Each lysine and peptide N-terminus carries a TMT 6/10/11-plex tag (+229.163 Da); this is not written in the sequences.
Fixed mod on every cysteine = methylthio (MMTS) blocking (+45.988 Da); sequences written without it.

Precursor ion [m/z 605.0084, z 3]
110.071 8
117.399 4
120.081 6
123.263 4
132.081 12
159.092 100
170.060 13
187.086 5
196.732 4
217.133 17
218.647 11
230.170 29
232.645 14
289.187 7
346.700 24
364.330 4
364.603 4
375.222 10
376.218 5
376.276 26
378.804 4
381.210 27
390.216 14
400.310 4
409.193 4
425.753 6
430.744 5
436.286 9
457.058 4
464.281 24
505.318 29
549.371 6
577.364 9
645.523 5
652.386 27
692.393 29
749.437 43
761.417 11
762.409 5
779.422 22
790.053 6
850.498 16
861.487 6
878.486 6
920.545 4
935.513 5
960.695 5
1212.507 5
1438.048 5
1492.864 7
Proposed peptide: PHIDSVWPFEK
Probability: 99%
Mods: only the fixed ones; Molecular formula: C81[13C]8H131N17[15N]2O21; Calculated mass: 1811.9976 Da; Mass error: +3.2 ppm; Cleavages seen: 9 of 10; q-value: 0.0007; From protein: Synaptic vesicle membrane protein VAT-1 homolog (BRCA1, A0A5F9DMG2); Protein's organism: Oryctolagus cuniculus; Observed mass: 1812.003 Da; Stretches of unproven order: P1-H2
Identified fragments: 159.092 [imm W], 749.437 [y4], 692.393 [b4], 505.318 [y2], 230.170 [intact tag], 652.386 [y3], 381.210 [b5-H2O++], 376.276 [y1], 346.700 [b4++], 464.281 [b2], 779.422 [b5], 850.498 [a6], 232.645 [b2++], 390.216 [b5++], 761.417 [b5-H2O], 375.222 [y4++], 436.286 [a2], 577.364 [b3], 110.071 [imm H], 289.187 [b3++], 120.081 [imm F], 549.371 [a3], 878.486 [b6], 935.513 [y5], 430.744 [b6-H2O++]

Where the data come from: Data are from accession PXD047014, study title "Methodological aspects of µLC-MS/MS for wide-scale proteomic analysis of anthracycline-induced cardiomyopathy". The sample analysed here came from Oryctolagus cuniculus. Experimental condition: strain: New Zealand White; material: left ventricular myocardium; tmt channels: daunorubicin-treated and saline control, 3 animals each. enzyme=trypsin. The mass spectrometer used was Q Exactive, with HCD as the fragmentation method.